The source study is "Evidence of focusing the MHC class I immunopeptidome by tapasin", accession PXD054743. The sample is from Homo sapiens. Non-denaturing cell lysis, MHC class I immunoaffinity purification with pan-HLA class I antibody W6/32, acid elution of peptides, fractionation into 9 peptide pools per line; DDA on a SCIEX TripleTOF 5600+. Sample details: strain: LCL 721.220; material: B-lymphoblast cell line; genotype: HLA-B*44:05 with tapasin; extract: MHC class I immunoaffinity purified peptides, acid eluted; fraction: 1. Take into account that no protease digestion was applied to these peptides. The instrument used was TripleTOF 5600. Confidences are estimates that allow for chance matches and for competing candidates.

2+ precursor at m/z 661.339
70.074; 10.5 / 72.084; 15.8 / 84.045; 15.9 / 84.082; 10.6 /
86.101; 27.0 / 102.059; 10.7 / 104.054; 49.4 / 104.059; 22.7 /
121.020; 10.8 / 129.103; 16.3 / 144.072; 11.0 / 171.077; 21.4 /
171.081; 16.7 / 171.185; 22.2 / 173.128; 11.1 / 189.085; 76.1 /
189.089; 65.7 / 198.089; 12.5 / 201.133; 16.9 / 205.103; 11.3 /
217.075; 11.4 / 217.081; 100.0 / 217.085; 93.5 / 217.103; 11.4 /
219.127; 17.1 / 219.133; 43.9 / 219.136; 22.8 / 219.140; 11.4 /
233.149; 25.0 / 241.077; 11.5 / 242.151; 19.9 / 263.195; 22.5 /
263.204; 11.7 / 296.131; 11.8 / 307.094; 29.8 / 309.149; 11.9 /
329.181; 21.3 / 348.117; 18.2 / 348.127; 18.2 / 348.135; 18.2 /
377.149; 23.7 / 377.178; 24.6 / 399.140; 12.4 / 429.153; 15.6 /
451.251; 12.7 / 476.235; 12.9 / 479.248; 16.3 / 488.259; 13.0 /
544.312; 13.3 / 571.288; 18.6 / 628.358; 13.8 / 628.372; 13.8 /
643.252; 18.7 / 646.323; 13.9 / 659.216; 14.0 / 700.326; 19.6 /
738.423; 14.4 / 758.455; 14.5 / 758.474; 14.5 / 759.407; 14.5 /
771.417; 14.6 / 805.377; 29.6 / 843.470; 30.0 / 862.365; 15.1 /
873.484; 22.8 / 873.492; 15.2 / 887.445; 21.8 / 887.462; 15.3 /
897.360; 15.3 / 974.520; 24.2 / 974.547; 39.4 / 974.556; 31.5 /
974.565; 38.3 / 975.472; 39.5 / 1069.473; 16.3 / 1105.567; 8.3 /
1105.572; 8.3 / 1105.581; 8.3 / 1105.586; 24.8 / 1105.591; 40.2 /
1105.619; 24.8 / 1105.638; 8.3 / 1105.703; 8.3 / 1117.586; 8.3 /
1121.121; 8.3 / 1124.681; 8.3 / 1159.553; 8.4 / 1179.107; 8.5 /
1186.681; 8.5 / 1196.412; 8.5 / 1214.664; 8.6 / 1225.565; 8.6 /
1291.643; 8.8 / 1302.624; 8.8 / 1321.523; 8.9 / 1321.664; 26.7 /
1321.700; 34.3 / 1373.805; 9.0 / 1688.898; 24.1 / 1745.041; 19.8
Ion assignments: y2 +SL 219.133; y7 758.474; y8 +D 873.492; y9 +T 974.556; y10 +M 1105.591; b2 +SE 217.081; b3 +M 348.127; b7 805.377; b9 +GL 975.472; y3-18 329.181; b9-18^2 479.248; a2 189.085; p 1321.664; imm(E-18) 84.045; imm(M) 104.054
Suggested sequence: SEMTDKLGLQSL
Match probability: 99%
Mods: none
Formula: C55H96N14O21S
Calculated mass: 1320.6595 Da
Share of listed intensity explained: 27%
Cleavages seen: 7 of 11